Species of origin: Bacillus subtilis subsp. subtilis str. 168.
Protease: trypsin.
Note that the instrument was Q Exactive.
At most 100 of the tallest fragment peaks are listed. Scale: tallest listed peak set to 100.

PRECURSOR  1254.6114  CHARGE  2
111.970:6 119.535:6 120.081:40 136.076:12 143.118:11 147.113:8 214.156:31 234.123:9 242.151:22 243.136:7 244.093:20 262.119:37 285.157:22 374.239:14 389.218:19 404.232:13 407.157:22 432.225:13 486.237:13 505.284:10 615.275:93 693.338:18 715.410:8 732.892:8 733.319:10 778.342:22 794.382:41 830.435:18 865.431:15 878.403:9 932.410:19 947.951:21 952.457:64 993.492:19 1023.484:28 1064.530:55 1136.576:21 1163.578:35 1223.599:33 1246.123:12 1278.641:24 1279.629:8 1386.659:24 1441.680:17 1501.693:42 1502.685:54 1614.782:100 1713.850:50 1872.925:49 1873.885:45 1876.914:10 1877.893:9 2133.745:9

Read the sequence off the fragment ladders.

Neutral mass 2507.208 Da (precursor m/z 1254.6114, 2+).

From a start of water plus a proton (19.018), the y ions read from the C-terminal end:
y1 147.113: +128.095 = K
y3 374.239: +227.126 = maybe A + R, or L/I + N, or Q + V; order not shown
y4 505.284: +131.045 = M
y6 693.338: +188.054 = maybe G + M; order not shown
y7 794.382: +101.044 = T
y8 865.431: +71.049 = A
y9 952.457: +87.026 = S
y10 1023.484: +71.027 = A
y11 1136.576: +113.092 = L/I
y12 1223.599: +87.023 = S
y13 1386.659: +163.060 = Y
y14 1501.693: +115.034 = D
y15 1614.782: +113.089 = L/I
y16 1713.850: +99.068 = V
y17 1876.914: +163.064 = Y
Spacing between the final y ion and MH+: 631.30 = residues not identified by this step

b series, read from the N-terminus, starting from a proton (1.007):
b2 242.151: +241.144 = maybe L/I + Q; order not shown
b3 389.218: +147.067 = F

From b 389.218, y 1876.914 and the neutral mass: 243.09 = maybe D + Q, or E + N, or G + W; order not shown

From these steps alone: (241.144 Da)F(243.09 Da)YVLDYSLASAT(188.054 Da)M(227.126 Da)K. L is written for L/I.

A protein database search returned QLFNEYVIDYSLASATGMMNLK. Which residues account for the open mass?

QL accounts for the 241.144 gap (calc. 241.143).
NE accounts for the 243.09 gap (calc. 243.086).
GM accounts for the 188.054 gap (calc. 188.062).
NL accounts for the 227.126 gap (calc. 227.127).
Total: 2507.208 Da calculated, 2507.208 Da from the precursor.

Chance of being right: 0.99
Assigned peaks: imm F = 120.081, imm Y = 136.076, y1 = 147.113, a2 = 214.156, FN-CO internal = 234.123, b2 = 242.151, NE internal = 244.093, FN internal = 262.119, y3 = 374.239, b3 = 389.218, NEY internal = 407.157, b4-NH3 = 486.237, y4 = 505.284, b5-NH3 = 615.275, y6 = 693.338, b6-NH3 = 778.342, y7 = 794.382, y8 = 865.431, y9 = 952.457, y10 = 1023.484, y11 = 1136.576, y12 = 1223.599, y13 = 1386.659, y14 = 1501.693, y14 13C = 1502.685, y15 = 1614.782, y16 = 1713.850, b17 = 1872.925, y17 = 1876.914